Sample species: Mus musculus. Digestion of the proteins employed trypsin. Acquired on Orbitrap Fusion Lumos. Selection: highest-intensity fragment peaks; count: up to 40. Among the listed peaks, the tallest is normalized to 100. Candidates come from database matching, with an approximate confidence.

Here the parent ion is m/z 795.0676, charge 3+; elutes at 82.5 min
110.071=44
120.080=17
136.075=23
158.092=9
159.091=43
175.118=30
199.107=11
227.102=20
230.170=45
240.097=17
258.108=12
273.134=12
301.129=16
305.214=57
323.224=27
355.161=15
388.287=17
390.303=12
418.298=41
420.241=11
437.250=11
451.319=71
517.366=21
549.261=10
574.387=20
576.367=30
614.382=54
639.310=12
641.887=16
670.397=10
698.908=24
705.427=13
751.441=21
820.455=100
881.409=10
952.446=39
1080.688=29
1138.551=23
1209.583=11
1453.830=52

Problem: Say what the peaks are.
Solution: {"y1": 175.118, "y3": 437.250, "y5": 639.310, "y7": 881.409, "y8": 952.446, "y10": 1138.551, "y11": 1209.583, "b1": 418.298, "b2": 517.366, "b3": 574.387, "b4": 705.427, "b5": 820.455, "y1-NH3": 158.092, "a1": 390.303, "int(PEQ)": 355.161, "imm Y": 136.075, "intact tag": 305.214}

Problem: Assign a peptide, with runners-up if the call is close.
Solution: (tmtpro)-LVGMDPEQASVANQSDYVR [99%]

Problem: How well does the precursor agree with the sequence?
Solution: Taking 795.0676 as the calculated m/z, the error equals 0.0 ppm.